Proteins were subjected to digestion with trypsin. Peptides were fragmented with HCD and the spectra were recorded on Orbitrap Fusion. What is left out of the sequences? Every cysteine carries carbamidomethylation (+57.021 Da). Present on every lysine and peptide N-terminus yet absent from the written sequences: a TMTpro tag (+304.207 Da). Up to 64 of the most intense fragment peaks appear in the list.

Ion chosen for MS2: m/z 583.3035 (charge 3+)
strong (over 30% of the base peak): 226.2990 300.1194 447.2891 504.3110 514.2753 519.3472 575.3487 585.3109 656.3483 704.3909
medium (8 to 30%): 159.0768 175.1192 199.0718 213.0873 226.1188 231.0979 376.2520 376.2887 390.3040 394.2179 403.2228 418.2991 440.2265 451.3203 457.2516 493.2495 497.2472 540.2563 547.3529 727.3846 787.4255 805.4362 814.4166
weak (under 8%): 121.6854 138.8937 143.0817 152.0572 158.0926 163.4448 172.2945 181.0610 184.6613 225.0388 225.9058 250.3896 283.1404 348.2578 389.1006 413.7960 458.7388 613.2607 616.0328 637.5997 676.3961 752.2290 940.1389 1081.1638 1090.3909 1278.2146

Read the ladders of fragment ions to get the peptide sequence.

The precursor appears at m/z 583.3035 with charge 3+; its neutral mass is 1746.889 Da.

y ladder as read from the C-terminus, with water plus a proton (19.018) as the base:
y1 175.1192: +156.1014 = R
y? 457.2516: +282.1324 = a gap of unknown composition
y? 514.2753: +57.0237 = G
y? 585.3109: +71.0356 = A
y? 656.3483: +71.0374 = A
y? 727.3846: +71.0363 = A
y? 814.4166: +87.0320 = S
Taking the last y ion from MH+ leaves 933.48 = a gap of unknown composition

Take a proton (1.007) as the start and read the b series from the N-terminus:
b1 376.2520: +375.2447 = A with the terminal +304.21
b2 447.2891: +71.0371 = A
b3 504.3110: +57.0219 = G
b4 575.3487: +71.0377 = A
b5 704.3909: +129.0422 = E
b6 805.4362: +101.0453 = T

Between the cleavages of b 805.4362 and y 814.4166, by the precursor mass: 129.05 = E

The steps fix AAGAETESAAAG[282.1324]R, where a mass stands for residues that they leave open.

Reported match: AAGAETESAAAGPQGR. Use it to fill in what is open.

PQG weighs 282.133, for the gap of 282.1324.
Calculated mass 1746.882 Da; observed 1746.889 Da.

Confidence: firm, 99%
Fragment assignments: b4 (575.3487), b5 (704.3909), y5 (514.2753), b3 (504.3110), y6 (585.3109), y7 (656.3483), b2 (447.2891), y4 (457.2516), y9 (814.4166), y1 (175.1192), y8 (727.3846), b1 (376.2520), y5-NH3 (497.2472), int. ET-H2O (213.0873), y4-NH3 (440.2265), b6-H2O (787.4255), b6 (805.4362), int. SA (159.0768), int. PQ (226.1188), int. ET (231.0979), a4 (547.3529), a5 (676.3961), a1 (348.2578), y1-NH3 (158.0926), int. GPQ (283.1404), int. AA (143.0817)